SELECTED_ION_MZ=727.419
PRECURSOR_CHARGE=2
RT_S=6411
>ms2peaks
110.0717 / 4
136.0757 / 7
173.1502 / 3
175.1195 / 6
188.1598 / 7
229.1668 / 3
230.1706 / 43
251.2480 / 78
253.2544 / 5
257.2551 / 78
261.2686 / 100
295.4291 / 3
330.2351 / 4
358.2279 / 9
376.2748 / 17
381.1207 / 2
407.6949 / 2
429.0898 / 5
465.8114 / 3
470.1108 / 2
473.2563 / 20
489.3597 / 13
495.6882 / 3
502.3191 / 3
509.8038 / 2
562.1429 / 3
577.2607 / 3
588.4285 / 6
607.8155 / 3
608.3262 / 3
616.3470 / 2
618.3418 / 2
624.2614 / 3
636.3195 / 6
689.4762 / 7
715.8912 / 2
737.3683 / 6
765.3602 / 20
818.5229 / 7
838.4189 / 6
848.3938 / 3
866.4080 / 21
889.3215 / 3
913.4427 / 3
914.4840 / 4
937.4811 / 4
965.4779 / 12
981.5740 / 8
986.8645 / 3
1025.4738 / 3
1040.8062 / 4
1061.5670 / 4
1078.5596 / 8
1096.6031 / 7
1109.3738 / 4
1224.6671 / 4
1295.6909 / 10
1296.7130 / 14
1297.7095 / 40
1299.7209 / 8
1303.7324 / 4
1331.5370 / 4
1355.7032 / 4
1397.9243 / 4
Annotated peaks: imm. Y = 136.0757 | cleaved tag = 230.1706 | a1 = 330.2351 | b1 = 358.2279 | y1 = 376.2748 | b2 = 473.2563 | y2 = 489.3597 | y3 = 588.4285 | a3 = 608.3262 | b3 = 636.3195 | y4 = 689.4762 | a4 = 737.3683 | b4 = 765.3602 | y5 = 818.5229 | a5 = 838.4189 | b5-H2O = 848.3938 | b5 = 866.4080 | a6 = 937.4811 | b6 = 965.4779 | y6 = 981.5740 | b7 = 1078.5596 | y7 = 1096.6031
Interpretation: [TMT6plex]-QDYETVLK[TMT6plex] 99%
Modifications: a TMT 6/10/11-plex tag on the N-terminus and a TMT 6/10/11-plex tag on K8; Matched intensity: 34%; Organism: Mytilus galloprovincialis; Residues the ladder does not order: none

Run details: Source organism: Mytilus galloprovincialis. Recorded for this sample: run type: fraction series; material: gills; mixed conditions: control, solvent control (acetone) and TDCPP 10 µg/L at 7 and 28 days; extract: high pH reversed-phase peptide fraction; fraction: fraction 3. The peptides result from digestion with trypsin. Measured on LTQ Orbitrap Elite.